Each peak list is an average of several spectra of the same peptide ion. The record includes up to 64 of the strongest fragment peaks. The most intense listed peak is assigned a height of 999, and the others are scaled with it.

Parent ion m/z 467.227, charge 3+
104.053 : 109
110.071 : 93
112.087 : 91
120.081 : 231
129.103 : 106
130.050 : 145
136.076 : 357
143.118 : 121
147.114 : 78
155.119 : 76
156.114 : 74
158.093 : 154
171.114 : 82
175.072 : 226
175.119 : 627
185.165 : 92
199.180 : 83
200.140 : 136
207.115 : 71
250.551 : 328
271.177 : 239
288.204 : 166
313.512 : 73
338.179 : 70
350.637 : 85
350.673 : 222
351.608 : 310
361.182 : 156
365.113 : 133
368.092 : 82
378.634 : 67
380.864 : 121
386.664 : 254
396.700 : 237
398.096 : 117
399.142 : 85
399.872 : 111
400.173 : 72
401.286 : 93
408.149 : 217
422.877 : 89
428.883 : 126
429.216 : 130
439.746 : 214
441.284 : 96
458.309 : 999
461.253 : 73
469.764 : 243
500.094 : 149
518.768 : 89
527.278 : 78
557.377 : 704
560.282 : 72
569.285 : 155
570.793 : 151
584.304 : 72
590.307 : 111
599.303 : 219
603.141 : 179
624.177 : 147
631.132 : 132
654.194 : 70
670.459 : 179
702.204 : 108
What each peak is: y4 (458.309), y5 (557.377), y1 (175.119), y2-NH3 (271.177), a2 (175.072), y11^2 (599.303), y6 (670.459), a6 (603.141), y2 (288.204), y1-NH3 (158.093), y10^2 (570.793), b5 (500.094), b6 (631.132), y12^3+i (429.216), y12^3 (428.883), y10^3 (380.864), internal-GL-CO (143.118), y11-H2O^2 (590.307), y11^3 (399.872), imm M (104.053), y4-NH3 (441.284), y3 (401.286), imm R-NH3 (112.087), y9-NH3^2 (518.768), internal-GL (171.114), y9^2 (527.278)
Candidates, best first: {"DSGSDMVLVGLLR with a potassium ion in place of a proton (+37.956 Da); the site is not settled": "secure"}
Protein match: Hypoxanthine phosphoribosyltransferase (hpt, P0A9M2)
Taxon: Escherichia coli

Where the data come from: The material is from Escherichia coli. Method used for fragmentation: HCD.